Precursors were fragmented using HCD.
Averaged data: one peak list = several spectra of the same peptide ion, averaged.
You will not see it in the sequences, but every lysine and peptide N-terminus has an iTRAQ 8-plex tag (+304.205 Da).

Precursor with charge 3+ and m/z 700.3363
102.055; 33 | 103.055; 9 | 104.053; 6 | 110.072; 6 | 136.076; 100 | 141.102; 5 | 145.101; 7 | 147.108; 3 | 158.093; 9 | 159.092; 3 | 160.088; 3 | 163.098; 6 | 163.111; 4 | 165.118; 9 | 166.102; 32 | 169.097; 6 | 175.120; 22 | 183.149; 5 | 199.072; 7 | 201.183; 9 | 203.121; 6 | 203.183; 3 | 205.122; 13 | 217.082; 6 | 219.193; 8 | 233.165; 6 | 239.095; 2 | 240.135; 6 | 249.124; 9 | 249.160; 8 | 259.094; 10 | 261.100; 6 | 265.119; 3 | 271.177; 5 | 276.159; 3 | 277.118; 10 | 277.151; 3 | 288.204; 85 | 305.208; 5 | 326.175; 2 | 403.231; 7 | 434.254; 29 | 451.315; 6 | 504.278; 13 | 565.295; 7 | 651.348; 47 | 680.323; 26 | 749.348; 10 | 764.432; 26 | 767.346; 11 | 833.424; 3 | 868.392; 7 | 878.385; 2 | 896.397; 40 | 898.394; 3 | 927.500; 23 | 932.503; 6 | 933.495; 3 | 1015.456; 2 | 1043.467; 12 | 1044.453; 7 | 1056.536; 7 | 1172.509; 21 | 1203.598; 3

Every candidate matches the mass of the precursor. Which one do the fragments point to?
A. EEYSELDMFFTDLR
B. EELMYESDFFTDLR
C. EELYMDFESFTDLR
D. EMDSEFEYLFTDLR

D, i.e. EMDSEFEYLFTDLR. b and y ions with a match: 8 for A, 7 for B, 7 for C and 16 for D.

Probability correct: 0.99
Explained peaks:
- 102.055: immonium E
- 104.053: immonium M
- 136.076: immonium Y
- 158.093: y1-NH3
- 175.120: y1
- 199.072: int(SE-H2O)
- 217.082: int(SE)
- 249.124: int(FT)
- 249.160: int(YL-CO)
- 271.177: y2-NH3
- 277.118: int(EF)
- 277.151: int(YL)
- 288.204: y2
- 305.208: intact tag
- 326.175: y5²⁺
- 403.231: y3
- 434.254: b1
- 504.278: y4
- 565.295: b2
- 651.348: y5
- 680.323: b3
- 749.348: b4-H2O
- 764.432: y6
- 868.392: a5
- 878.385: b5-H2O
- 896.397: b5
- 927.500: y7
- 1043.467: b6
- 1044.453: b6+i
- 1056.536: y8
- 1172.509: b7
- 1203.598: y9